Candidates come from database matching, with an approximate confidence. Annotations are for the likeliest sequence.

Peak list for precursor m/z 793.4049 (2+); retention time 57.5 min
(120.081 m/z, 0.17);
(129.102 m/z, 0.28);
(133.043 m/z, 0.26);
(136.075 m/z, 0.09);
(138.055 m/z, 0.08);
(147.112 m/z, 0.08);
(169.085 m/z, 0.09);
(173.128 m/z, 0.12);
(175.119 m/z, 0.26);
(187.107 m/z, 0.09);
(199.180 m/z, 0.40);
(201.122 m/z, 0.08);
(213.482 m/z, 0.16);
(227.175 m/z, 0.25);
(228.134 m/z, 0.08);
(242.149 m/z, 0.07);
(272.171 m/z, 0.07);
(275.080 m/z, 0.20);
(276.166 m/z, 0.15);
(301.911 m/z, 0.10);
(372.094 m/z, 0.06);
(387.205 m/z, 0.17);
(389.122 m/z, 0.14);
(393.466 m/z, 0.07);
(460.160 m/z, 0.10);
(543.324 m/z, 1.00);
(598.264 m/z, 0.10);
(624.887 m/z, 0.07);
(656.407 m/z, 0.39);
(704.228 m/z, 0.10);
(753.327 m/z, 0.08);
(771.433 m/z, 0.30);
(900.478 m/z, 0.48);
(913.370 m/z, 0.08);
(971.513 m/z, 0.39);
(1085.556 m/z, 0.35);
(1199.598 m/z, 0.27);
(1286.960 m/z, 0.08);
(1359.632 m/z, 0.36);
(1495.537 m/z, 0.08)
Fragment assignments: 175.119 is y1, 276.166 is y2, 543.324 is y5, 656.407 is y6, 771.433 is y7, 900.478 is y8, 971.513 is y9, 1085.556 is y10, 1199.598 is y11, 1359.632 is y12, 227.175 is b2, 387.205 is b3, 598.264 is b5-17, 913.370 is b8-17, 199.180 is a2, 173.128 is int VT-28, 201.122 is int VT, 275.080 is int C[+57.0215]N, 389.122 is int C[+57.0215]NN, 460.160 is int C[+57.0215]NNA, 133.043 is imm(C(cam))
Best match: IIC[+57.0215]NNAEDIPAVTR
Confidence: 99%
Modifications: carbamidomethylation on C3; Elemental formula: C66H112N20O23S; Calculated monoisotopic mass: 1584.7930 Da; Mass error: +1.4 ppm; Matched intensity: 76%; Cleavages seen: 10 of 13; Species: Stylophora pistillata; Stretches of unproven order: P10-V12

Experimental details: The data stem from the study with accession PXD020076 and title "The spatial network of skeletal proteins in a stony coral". Derived from Stylophora pistillata. Conditions of this sample: material: skeleton (cleaned skeletal powder); treatment: BS3 cross-linking; extract: EDTA-insoluble skeletal organic matrix. Enzymatic digestion was performed using trypsin. Run on Q Exactive HF.